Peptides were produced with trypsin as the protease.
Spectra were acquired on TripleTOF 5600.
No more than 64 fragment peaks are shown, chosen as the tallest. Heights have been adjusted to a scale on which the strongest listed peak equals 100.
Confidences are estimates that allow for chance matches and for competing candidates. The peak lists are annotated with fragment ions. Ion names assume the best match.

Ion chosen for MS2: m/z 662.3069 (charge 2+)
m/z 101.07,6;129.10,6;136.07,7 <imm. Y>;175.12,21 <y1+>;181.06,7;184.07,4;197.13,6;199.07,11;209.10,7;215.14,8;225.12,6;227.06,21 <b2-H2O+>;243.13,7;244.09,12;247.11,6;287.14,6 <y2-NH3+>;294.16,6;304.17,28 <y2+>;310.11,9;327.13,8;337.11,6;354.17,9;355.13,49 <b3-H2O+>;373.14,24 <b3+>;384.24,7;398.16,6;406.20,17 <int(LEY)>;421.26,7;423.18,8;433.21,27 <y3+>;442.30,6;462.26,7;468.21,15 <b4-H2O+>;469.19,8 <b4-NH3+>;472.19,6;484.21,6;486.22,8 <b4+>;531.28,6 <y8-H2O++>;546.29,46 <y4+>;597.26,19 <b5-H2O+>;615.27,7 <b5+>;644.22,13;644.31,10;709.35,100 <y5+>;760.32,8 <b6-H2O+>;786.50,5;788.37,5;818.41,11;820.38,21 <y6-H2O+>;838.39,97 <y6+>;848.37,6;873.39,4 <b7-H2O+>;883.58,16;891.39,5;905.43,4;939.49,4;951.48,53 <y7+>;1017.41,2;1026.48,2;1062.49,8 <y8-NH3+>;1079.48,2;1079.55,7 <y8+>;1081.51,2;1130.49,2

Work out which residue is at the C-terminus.
That is arginine (R).

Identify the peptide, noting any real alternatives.
EDQLEYLEER [near certain]